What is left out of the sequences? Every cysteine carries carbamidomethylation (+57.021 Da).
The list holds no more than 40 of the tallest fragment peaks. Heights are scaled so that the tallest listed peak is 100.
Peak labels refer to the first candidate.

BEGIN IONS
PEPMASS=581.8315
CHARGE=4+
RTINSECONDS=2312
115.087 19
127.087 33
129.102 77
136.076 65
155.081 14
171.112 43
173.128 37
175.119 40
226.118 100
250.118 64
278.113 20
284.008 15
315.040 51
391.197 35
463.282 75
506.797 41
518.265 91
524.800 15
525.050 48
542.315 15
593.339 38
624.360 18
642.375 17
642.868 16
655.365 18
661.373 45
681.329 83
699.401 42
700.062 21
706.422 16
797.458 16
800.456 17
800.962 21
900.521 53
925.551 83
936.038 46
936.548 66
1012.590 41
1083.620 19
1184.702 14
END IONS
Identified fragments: 129.102 y1-H2O, 171.112 b2, 463.282 y8++, 506.797 y9++, 524.800 y20++++, 525.050 y20++++ iso1, 542.315 y10++, 624.360 y18+++, 642.375 y12++, 699.401 y20+++, 706.422 y13++, 800.456 y15++, 800.962 y15++ iso1, 900.521 y17++, 925.551 y8, 936.038 y18++, 936.548 y18++ iso1, 1012.590 y9, 1083.620 y10
Candidate: LGGPQASLSTKVTASPLQRLGNK at M+1
Conf.: 90%
Alternative assignments: none
From protein: Peroxisomal 2,4-dienoyl-CoA reductase [(3E)-enoyl-CoA-producing] (DECR2, Q9NUI1); Position in protein: 220-242; Species: Homo sapiens

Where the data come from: Sample origin: Homo sapiens. The digest was prepared with trypsin. Dissociation method: HCD.